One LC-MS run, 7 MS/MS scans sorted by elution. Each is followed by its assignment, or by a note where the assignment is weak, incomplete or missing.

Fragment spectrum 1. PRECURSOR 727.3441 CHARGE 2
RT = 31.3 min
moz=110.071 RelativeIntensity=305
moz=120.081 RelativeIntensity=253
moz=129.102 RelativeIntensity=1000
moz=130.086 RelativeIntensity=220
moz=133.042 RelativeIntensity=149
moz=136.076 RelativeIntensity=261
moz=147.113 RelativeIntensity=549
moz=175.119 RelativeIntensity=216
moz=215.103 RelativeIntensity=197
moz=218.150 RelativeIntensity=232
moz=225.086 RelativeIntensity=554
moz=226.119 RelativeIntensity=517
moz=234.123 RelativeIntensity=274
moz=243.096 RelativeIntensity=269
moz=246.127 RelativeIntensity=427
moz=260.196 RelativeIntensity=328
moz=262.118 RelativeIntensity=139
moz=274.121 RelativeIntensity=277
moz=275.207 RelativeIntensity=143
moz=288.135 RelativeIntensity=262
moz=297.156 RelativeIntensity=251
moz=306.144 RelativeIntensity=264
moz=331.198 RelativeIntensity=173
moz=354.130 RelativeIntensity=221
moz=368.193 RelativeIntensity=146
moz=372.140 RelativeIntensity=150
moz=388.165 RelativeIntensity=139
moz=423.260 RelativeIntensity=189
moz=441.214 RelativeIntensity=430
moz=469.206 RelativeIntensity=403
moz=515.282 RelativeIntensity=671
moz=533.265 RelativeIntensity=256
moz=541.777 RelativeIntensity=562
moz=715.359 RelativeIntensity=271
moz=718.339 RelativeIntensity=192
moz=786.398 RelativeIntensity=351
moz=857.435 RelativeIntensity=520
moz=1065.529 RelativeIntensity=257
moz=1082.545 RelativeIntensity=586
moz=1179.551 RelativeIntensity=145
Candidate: [+26.0157]-ESEPQAAAEPAEAK (85%)
Ions assigned: 129.102 is y1-H2O | 515.282 is y5 | 1082.545 is y11 | 541.777 is y11^2 | 225.086 is b2-H2O | 147.113 is y1 | 857.435 is y9 | 226.119 is internal PQ | 786.398 is y8 | 715.359 is y7 | 243.096 is b2 | 1065.529 is y11-NH3 | 533.265 is y11-NH3^2 | 297.156 is internal PQA | 218.150 is y2 | 354.130 is b3-H2O | 130.086 is y1-NH3 | 215.103 is a2 | 718.339 is precursor-H2O^2 | 372.140 is b3 | 368.193 is internal PQAA

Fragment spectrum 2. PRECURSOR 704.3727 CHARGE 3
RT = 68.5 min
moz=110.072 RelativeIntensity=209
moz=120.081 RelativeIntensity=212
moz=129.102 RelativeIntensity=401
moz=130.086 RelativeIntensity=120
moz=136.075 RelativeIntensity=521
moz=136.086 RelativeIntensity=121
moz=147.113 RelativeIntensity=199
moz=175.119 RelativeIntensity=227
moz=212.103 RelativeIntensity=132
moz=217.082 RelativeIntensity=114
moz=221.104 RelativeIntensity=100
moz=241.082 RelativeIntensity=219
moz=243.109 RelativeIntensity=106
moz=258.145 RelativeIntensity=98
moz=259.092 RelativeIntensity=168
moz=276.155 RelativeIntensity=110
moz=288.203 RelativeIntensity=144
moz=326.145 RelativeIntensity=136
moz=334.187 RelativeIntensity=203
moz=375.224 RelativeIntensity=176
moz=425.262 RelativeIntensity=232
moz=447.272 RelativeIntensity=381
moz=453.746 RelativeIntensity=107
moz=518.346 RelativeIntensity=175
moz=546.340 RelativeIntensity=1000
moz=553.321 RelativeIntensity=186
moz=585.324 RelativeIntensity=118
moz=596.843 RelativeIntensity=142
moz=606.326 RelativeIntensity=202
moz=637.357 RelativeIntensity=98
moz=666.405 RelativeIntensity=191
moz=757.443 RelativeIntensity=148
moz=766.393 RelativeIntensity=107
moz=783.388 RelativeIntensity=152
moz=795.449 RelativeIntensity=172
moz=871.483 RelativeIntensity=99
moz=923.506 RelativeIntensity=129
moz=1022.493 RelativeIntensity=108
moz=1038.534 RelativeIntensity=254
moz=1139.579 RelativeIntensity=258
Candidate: [+26.0157]-HGLLVPNNTTDQELQHIR (85%)
Ions assigned: 546.340 is b5 | 447.272 is b4 | 1139.579 is y9 | 1038.534 is y8 | 425.262 is y3 | 175.119 is y1 | 110.072 is immonium H | 334.187 is b3 | 666.405 is y5 | 553.321 is y4 | 518.346 is a5 | 795.449 is y6 | 783.388 is y13^2 | 757.443 is b7 | 288.203 is y2 | 326.145 is internal PNN | 212.103 is internal PN | 923.506 is y7 | 136.086 is a1 | 217.082 is internal TD | 453.746 is y7-NH3^2 | 221.104 is b2 | 871.483 is b8

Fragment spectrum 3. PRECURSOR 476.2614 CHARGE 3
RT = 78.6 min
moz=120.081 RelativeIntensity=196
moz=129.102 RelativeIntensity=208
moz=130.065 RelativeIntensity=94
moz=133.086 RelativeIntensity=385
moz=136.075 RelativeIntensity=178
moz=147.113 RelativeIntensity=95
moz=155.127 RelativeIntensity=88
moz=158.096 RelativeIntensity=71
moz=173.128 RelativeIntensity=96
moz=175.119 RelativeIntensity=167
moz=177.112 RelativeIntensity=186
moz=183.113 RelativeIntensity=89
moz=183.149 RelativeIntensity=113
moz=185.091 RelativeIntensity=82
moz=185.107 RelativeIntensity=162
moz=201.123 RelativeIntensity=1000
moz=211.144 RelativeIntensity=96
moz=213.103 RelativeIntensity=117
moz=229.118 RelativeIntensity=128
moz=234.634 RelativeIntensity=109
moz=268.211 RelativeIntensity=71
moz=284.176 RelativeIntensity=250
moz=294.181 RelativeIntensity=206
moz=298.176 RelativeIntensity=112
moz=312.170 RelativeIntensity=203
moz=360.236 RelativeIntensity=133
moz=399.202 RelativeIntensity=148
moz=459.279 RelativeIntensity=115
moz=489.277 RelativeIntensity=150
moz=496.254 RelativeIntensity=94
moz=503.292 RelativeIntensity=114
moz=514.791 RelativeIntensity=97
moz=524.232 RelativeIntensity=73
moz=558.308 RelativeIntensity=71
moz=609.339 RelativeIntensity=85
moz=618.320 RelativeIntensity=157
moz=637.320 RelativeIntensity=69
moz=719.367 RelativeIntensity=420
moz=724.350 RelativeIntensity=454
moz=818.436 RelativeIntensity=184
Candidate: [+26.0157]-VWSPLVTEEGKR (85%)
Ions assigned: 719.367 is y6 | 284.176 is a2 | 312.170 is b2 | 818.436 is y7 | 175.119 is y1 | 618.320 is y5 | 489.277 is y4 | 399.202 is b3 | 360.236 is y3 | 298.176 is internal SPL | 514.791 is y9^2 | 496.254 is b4 | 609.339 is b5 | 558.308 is y10^2

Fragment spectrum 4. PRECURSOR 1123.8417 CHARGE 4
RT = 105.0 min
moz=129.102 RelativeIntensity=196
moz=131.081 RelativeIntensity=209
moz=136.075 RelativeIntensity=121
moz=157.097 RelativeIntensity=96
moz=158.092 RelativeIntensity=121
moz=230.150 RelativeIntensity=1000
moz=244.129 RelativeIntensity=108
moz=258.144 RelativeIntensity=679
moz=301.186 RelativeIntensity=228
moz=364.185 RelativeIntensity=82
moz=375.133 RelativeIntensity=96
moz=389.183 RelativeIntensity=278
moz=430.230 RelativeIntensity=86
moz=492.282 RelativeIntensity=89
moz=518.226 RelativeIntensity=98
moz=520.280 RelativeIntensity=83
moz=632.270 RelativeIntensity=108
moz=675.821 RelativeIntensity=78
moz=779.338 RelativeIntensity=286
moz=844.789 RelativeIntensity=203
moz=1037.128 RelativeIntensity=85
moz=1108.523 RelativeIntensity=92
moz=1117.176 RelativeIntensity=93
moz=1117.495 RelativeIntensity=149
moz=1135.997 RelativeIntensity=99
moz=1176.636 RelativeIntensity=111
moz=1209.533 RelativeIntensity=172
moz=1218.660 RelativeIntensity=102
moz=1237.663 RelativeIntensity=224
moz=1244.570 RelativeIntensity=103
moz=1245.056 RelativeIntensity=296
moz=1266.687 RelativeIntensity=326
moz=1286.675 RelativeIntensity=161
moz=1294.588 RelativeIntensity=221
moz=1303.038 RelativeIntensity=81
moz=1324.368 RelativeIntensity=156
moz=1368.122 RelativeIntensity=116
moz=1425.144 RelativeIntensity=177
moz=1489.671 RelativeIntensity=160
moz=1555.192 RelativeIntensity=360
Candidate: GVSYLLM[+15.9949]GQVEEN[+0.9840]RGPVLPPESFVVLHRPNQDQILTNLSK as its M+1 isotope (25%); GVSYLLM[+15.9949]GQVEENRGPVLPPESFVVLHRPNQDQILTNLSK as its M+2 isotope (15%); GVSYLLM[+15.9949]GQ[+0.9840]VEENRGPVLPPESFVVLHRPNQDQILTNLSK as its M+1 isotope (5%)
Deamidation and a 13C precursor both add about 1 Da.
Ions assigned for the first candidate: 1266.687 is y22^2 | 389.183 is b4-H2O | 844.789 is y22^3 | 129.102 is a2 | 136.075 is immonium Y | 244.129 is b3 | 157.097 is b2 | 492.282 is a5 | 520.280 is b5

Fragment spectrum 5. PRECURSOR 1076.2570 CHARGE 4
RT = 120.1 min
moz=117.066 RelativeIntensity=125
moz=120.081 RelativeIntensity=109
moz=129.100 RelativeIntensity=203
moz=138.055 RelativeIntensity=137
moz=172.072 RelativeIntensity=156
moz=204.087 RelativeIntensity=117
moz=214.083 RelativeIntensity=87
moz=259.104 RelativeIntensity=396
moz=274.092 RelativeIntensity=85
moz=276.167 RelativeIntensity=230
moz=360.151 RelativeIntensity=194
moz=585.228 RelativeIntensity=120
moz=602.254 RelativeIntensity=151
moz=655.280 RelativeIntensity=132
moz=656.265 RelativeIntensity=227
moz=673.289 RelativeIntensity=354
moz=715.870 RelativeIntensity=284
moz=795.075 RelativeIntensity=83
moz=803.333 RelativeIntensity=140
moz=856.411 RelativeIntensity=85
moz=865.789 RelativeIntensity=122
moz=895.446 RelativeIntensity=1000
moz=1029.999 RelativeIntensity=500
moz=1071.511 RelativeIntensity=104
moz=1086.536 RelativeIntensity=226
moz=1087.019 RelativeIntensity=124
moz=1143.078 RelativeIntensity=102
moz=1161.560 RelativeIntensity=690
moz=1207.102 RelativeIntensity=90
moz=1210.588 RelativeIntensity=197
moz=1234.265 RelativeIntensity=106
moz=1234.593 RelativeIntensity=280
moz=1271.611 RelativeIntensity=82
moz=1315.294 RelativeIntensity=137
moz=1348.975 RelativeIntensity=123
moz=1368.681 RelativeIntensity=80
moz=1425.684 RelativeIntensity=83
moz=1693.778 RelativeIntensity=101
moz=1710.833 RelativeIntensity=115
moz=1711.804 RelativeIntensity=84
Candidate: [+57.0215]-SNTGGQAFPQC[+57.0215]VFDHWQILPGDPFDNSSRPSQVVAETR (35%)
Ions assigned: 895.446 is y16^2 | 1161.560 is y30^3 | 1029.999 is y19^2 | 259.104 is b2 | 673.289 is b7 | 715.870 is y13^2 | 1234.593 is y32^3 13C | 276.167 is y2 | 656.265 is b7-NH3 | 1086.536 is y20^2 | 1210.588 is y31^3 | 360.151 is b3 | 602.254 is b6 | 803.333 is b8-NH3 | 655.280 is b7-H2O | 117.066 is a1 | 585.228 is b6-NH3 | 120.081 is immonium F | 1234.265 is y32^3 | 1143.078 is y21^2 | 1207.102 is y22^2 | 1368.681 is y24^2

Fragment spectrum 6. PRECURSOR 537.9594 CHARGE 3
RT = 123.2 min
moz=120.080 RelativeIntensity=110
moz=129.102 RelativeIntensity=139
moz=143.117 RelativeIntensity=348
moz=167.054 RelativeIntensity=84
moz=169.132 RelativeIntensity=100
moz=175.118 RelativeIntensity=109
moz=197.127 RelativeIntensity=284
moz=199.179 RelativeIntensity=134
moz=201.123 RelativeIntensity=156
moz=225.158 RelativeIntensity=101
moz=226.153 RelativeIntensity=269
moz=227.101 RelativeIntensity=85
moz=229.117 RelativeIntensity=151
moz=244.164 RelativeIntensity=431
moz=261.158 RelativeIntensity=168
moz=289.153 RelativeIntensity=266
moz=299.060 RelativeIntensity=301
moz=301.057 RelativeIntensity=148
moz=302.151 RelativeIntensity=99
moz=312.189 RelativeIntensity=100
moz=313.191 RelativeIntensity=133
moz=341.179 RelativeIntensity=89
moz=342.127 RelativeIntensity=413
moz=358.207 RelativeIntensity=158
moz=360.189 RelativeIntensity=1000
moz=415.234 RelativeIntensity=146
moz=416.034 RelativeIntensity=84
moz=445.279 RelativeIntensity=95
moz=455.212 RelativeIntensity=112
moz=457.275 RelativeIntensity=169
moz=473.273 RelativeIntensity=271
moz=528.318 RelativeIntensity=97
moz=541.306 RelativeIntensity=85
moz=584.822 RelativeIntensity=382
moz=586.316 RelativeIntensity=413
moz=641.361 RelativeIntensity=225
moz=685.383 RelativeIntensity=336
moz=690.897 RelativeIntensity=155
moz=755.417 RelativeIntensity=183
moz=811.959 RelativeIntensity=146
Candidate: [+26.0157]-VYALPEDLVEVNPK (90%)
Ions assigned: 360.189 is b3 | 244.164 is y2 | 586.316 is y5 | 342.127 is internal PED | 685.383 is y6 | 473.273 is b4 | 226.153 is y2-H2O | 289.153 is b2 | 457.275 is y4 | 261.158 is a2 | 358.207 is y3 | 129.102 is y1-H2O | 455.212 is internal LPED | 445.279 is a4 | 341.179 is y3-NH3

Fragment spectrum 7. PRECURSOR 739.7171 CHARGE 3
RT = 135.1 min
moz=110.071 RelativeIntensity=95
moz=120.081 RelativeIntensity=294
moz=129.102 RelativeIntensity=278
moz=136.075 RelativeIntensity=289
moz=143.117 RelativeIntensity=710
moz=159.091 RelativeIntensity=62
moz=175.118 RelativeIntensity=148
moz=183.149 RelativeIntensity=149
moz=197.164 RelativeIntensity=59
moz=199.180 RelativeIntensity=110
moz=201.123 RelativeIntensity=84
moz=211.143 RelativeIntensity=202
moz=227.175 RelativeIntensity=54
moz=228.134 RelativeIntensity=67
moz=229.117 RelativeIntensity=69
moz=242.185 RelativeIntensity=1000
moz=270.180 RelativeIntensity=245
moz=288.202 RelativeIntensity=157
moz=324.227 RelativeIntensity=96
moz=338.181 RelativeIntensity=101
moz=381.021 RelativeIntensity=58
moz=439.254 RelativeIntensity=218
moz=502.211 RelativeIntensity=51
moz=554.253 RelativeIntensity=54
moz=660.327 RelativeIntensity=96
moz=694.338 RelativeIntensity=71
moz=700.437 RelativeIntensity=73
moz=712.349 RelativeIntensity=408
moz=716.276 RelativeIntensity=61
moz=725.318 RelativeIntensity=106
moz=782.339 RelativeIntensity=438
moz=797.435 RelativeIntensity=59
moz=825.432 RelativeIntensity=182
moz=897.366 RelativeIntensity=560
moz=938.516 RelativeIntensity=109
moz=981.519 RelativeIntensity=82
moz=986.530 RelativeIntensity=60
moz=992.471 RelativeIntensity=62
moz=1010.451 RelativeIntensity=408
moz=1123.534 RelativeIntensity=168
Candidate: [+57.0215]-LVPLLDTGDIIIDGGNSEYR (60%)
Ions assigned: 242.185 is a2 | 143.117 is a1 | 897.366 is y8 | 782.339 is y7 | 1010.451 is y9 | 136.075 is immonium Y | 270.180 is b2 | 439.254 is internal PLLD | 211.143 is internal PL | 1123.534 is y10 | 183.149 is internal PL-CO | 175.118 is y1 | 199.180 is internal LL-CO | 725.318 is y6 | 338.181 is y2 | 324.227 is internal PLL | 201.123 is internal LD-CO | 981.519 is b9 | 229.117 is internal LD | 554.253 is y4 | 227.175 is internal LL

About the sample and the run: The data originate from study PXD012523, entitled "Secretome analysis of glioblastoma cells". This sample is of Homo sapiens origin. Sample details: strain: LN308 glioblastoma cell line; material: conditioned medium (secretome); medium: serum-free DMEM; extract: ethanol-precipitated proteins, tryptic digest. Cleaved with trypsin. Fragmentation was carried out by HCD, with Q Exactive as the instrument.